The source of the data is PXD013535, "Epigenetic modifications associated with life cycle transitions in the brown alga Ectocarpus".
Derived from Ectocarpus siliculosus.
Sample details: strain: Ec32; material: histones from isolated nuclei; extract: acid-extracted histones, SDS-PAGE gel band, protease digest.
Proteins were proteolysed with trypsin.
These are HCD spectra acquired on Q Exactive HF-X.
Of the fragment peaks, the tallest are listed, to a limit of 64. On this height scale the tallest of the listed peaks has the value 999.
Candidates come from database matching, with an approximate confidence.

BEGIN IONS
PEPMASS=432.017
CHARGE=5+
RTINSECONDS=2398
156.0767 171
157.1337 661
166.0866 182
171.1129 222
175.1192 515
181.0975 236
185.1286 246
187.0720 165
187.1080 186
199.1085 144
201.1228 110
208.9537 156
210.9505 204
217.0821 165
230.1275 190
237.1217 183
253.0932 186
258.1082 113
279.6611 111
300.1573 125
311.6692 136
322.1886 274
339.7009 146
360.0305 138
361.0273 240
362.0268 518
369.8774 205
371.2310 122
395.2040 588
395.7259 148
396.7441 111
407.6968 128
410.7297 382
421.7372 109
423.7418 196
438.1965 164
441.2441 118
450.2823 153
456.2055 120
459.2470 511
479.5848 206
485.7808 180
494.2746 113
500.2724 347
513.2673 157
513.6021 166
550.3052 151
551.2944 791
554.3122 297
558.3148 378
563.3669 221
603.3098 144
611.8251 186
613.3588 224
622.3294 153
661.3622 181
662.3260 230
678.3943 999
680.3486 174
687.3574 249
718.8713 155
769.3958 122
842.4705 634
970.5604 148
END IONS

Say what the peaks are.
{"842.4705": "y8", "175.1192": "y1", "459.2470": "y3", "558.3148": "y4", "554.3122": "y10++", "322.1886": "y2", "479.5848": "y13+++", "369.8774": "y10+++", "230.1275": "y3++", "611.8251": "y11++", "661.3622": "y12++", "485.7808": "y9++", "513.6021": "y14+++ iso1", "438.1965": "b5-H2O", "513.2673": "y14+++", "718.8713": "y13++", "970.5604": "y9", "603.3098": "y11-NH3++", "769.3958": "y14++", "456.2055": "b5", "441.2441": "y12+++", "258.1082": "b3", "279.6611": "y4++", "421.7372": "y8++"}

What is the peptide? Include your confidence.
AGEPTYTDVDHKGGGIVHFR
Reliability: near certain
Probably mixed in: KELEIQGVGYR, 3+, precursor 431.24. Ions: b3 371.2310, y3 395.2040, y4 494.2746, b4 500.2724, y5 551.2944, b5 613.3588